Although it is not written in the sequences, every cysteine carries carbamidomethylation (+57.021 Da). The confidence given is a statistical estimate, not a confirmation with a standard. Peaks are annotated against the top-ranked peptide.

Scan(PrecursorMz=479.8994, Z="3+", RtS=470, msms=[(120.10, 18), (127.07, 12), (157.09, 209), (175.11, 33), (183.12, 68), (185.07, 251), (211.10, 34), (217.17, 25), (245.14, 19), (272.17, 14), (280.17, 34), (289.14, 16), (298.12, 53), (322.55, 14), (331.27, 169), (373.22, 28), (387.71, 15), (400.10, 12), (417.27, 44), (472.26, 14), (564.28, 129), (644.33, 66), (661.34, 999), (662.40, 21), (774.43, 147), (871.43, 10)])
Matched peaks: 175.11 y1; 217.17 y5^2; 661.34 y9; 331.27 y9^2; 157.09 y1-H2O; 644.33 y9-NH3; 564.28 y14-H2O^2; 662.40 y9 isotope
Suggested sequence: EYRTLGGGGGGGSGGR (prob. 0.90)
Elemental formula: C57H92N22O22
Cleavages seen: 3 of 15
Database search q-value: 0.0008
Precursor neutral mass: 1436.676 Da
Residues the ladder does not order: E1-G7, G12-G15

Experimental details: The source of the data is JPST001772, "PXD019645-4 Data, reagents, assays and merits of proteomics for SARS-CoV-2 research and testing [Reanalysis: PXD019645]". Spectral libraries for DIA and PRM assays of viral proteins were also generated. Digest: trypsin. Data were collected on Orbitrap Fusion Lumos. MS2 resolution: low (0.5 m/z tolerance).